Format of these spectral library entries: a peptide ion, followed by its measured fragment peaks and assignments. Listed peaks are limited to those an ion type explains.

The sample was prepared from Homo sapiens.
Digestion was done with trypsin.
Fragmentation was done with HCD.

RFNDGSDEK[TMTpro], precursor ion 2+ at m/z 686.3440
[120.0806:5] imm. F
[287.1498:10] b2-NH3
[304.1765:6] b2
[305.2137:6] cleaved tag
[401.1927:6] b3-NH3
[418.2187:9] b3
[451.3188:10] y1
[516.2188:35] b4-NH3
[533.2452:100] b4
[580.3615:14] y2
[677.3377:3] prec-H2O++
[677.8293:26] prec-NH3++
[775.2980:21] b7-NH3
[792.3248:53] b7
[839.4412:25] y5
[904.3386:4] b8-NH3
[921.3671:11] b8
Reliability: almost certain, 98%

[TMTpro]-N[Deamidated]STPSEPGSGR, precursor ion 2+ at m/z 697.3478
[155.0813:8] int(PG)
[158.0921:11] y1-NH3
[175.1186:20] y1
[215.1133:4] y2-NH3
[232.1402:4] y2
[242.1133:6] int(PGS)
[296.1239:6] int(PSE-H2O)
[299.1342:4] int(PGSG)
[302.1457:4] y3-NH3
[314.1342:4] int(PSE)
[319.1717:3] y3
[359.1676:5] y4-NH3
[420.2400:18] b1
[456.2190:25] y5-NH3
[473.2451:100] y5
[479.2765:3] a2
[507.2719:10] b2
[580.3246:6] a3
[590.3093:3] b3-H2O
[602.2871:4] y6
[608.3192:20] b3
[688.3402:9] prec-H2O++
[769.3465:5] y8-NH3
[774.3907:3] b5-H2O
[786.3716:25] y8
[792.4044:8] b5
[887.4196:7] y9
[893.4518:6] a6
[903.4365:5] b6-H2O
[921.4462:37] b6
[956.4423:5] y10-H2O
[974.4503:59] y10
Reliability: almost certain, 99%

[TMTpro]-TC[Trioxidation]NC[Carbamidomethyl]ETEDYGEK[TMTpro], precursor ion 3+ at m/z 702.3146
[136.0754:97] imm. Y
[203.1022:10] int(ET-CO)
[213.0865:12] int(ET-H2O)
[221.0917:6] int(YG)
[227.0658:6] int(ED-H2O)
[231.0970:12] int(ET)
[245.0763:6] int(ED)
[305.2133:31] cleaved tag
[328.1135:5] int(TED-H2O)
[346.1239:18] int(TED)
[378.2666:6] a1
[406.2610:71] b1
[451.3186:91] y1
[557.2549:20] b2
[562.3497:7] y2-H2O
[580.3608:35] y2
[619.3727:6] y3-H2O
[637.3824:100] y3
[643.3030:11] a3
[671.2974:43] b3
[800.4457:16] y4
[831.3276:18] b4
[915.4723:19] y5
[960.3707:6] b5
Reliability: highly likely, 90%